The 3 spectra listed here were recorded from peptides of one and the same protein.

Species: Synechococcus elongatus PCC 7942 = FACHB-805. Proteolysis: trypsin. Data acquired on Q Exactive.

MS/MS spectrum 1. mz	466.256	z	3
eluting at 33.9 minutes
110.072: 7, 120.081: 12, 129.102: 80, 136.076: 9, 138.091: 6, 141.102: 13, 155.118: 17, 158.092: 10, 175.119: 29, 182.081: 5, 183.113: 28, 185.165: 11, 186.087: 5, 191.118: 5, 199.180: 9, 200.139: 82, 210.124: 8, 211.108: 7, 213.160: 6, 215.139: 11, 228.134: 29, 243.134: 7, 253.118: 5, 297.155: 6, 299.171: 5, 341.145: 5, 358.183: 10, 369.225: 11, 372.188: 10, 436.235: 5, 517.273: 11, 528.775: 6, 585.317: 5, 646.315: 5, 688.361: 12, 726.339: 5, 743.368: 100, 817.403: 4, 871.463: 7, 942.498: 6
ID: NLLNAKPENVER
Match confidence: 99%
Alternatives: none in contention
Interpreted peaks: 175.12 (y1), 517.27 (y4), 646.32 (y5), 743.37 (y6), 372.19 (y6++), 871.46 (y7), 436.24 (y7++), 942.50 (y8), 528.78 (y9++), 585.32 (y10++), 228.13 (b2), 158.09 (y1-NH3), 726.34 (y6-NH3), 210.12 (b2-H2O), 211.11 (b2-NH3), 200.14 (a2), 186.09 (int. NA), 299.17 (int. LNA), 341.15 (int. PEN)

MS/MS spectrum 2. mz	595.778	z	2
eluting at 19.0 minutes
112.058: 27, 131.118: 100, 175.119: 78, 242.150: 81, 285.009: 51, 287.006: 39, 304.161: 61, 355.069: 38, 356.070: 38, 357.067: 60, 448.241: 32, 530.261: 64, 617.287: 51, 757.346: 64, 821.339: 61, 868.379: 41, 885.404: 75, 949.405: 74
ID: IQQGM(ox)SPEER
Match confidence: 99%
Alternatives: none in contention
Interpreted peaks: 175.12 (y1), 304.16 (y2), 530.26 (y4), 617.29 (y5), 821.34 (y7), 949.41 (y8), 242.15 (b2), 757.35 (y7-CH4SO), 885.40 (y8-CH4SO)

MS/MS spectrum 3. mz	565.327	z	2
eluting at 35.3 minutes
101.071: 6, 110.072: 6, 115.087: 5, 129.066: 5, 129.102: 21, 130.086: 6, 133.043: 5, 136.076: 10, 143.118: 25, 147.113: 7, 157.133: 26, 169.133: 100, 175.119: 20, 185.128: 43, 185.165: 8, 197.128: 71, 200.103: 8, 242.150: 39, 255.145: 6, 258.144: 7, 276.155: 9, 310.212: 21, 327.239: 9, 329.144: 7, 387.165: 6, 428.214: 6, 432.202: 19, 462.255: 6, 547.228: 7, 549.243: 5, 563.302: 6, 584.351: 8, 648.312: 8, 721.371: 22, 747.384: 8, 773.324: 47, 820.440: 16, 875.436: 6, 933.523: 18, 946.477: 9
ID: PVLVGTTSVEK
Match confidence: 99%
Alternatives: none in contention
Interpreted peaks: 147.11 (y1), 276.16 (y2), 462.26 (y4), 563.30 (y5), 721.37 (y7), 820.44 (y8), 933.52 (y9), 197.13 (b2), 310.21 (b3), 129.10 (y1-H2O), 130.09 (y1-NH3), 258.14 (y2-H2O), 169.13 (a2)

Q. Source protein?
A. Protein translocase subunit SecA (secA, Q55357).

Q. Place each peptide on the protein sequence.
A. IQQGMSPEER (161-170), PVLVGTTSVEK (446-456), NLLNAKPENVER (472-483).

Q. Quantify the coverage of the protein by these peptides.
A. 33 of 948 residues covered (3%).